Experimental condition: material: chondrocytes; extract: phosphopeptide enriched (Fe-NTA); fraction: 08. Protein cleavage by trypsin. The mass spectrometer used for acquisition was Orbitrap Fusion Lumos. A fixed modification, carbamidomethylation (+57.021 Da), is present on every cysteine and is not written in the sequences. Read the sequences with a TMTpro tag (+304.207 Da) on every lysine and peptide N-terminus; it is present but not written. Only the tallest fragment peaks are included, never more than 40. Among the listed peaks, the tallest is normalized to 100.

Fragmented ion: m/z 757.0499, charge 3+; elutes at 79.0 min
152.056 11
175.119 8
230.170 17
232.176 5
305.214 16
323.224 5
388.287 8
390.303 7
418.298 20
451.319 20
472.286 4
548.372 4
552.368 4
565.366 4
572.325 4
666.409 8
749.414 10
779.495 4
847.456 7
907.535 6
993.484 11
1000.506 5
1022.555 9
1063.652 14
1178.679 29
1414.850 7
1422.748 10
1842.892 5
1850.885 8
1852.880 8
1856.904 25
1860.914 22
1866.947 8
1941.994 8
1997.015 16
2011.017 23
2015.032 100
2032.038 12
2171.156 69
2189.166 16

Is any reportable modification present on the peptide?
Yes, the peptide bears phosphorylation on S3.

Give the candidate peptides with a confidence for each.
LFS[Phospho]DEDDRQINTK
Chance of being right: 99%

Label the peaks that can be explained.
[(305.21, "cleaved tag"), (390.30, "a1"), (418.30, "b1"), (451.32, "y1"), (552.37, "y2"), (565.37, "b2"), (666.41, "y3"), (749.41, "b4-H3PO4"), (779.50, "y4"), (993.48, "b6-H3PO4"), (1063.65, "y6"), (1178.68, "y7"), (1422.75, "y9")]

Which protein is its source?
Protein lin-9 homolog (Lin9, Q8C735), residues 63 to 75.

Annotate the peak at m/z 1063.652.
m/z 1063.652 = y6; the last 6 residues (RQINTK), charge 1+.

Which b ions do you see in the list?
b1 and b2.

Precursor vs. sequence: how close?
m/z (calc) = 757.0501; error = -0.2 ppm.